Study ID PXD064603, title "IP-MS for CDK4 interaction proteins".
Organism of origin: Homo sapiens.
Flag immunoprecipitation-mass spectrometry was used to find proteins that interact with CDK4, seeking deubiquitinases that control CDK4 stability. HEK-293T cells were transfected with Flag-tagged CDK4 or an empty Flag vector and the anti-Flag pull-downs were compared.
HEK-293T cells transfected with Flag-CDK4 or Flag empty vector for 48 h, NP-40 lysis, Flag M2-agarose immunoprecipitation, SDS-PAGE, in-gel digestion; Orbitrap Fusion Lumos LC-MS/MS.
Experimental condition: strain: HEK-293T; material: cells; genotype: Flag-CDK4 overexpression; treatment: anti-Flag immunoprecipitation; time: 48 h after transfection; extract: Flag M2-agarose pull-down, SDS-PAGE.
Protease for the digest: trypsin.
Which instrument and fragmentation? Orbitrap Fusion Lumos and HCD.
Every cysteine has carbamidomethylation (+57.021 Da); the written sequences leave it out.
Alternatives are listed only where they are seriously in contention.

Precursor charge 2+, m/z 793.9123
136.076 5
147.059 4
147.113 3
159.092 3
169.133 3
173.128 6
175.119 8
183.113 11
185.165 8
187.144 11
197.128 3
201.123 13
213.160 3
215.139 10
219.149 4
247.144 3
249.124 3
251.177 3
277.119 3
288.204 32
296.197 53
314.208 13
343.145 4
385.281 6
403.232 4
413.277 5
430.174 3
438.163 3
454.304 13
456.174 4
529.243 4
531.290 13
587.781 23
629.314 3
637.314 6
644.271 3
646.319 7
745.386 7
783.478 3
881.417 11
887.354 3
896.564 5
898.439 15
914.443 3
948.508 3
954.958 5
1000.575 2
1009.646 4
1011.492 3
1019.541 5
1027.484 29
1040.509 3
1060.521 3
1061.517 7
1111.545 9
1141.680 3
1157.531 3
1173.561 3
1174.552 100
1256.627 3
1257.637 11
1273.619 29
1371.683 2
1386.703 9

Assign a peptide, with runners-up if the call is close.
#1 VTLVFEH(ox)VDQDLR (0.90)

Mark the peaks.
175.119 -> y(1) +R; 288.204 -> y(2) +L; 403.232 -> y(3) +D; 531.290 -> y(4) +Q; 646.319 -> y(5) +D; 745.386 -> y(6) +V; 898.439 -> y(7) +H(ox); 1027.484 -> y(8) +E; 1174.552 -> y(9) +F; 587.781 -> y(9)++; 1273.619 -> y(10) +V; 637.314 -> y(10)++; 1386.703 -> y(11) +L; 201.123 -> b(2) +VT; 314.208 -> b(3) +L; 413.277 -> b(4) +V; 881.417 -> y(7)-NH3; 1157.531 -> y(9)-NH3; 183.113 -> b(2)-H2O; 296.197 -> b(3)-H2O; 173.128 -> a(2); 385.281 -> a(4); 185.165 -> internal LV-CO; 187.144 -> internal TL-CO; 197.128 -> internal TL-H2O; 213.160 -> internal LV; 215.139 -> internal TL; 219.149 -> internal VF-CO; 247.144 -> internal VF; 249.124 -> internal FE-CO; 277.119 -> internal FE; 430.174 -> internal FEH(ox); 529.243 -> internal VFEH(ox)

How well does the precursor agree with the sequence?
A theoretical m/z of 793.9123 puts the error at 0.0 ppm.

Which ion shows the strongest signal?
The peak at m/z 1174.552 is assigned to y(9), which represents the last 9 residues (FEHVDQDLR), charge 1+.

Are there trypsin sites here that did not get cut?
No missed cleavages.

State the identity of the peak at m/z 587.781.
The identity of the m/z 587.781 peak is y(9)++: the last 9 residues (FEHVDQDLR), charge 2+.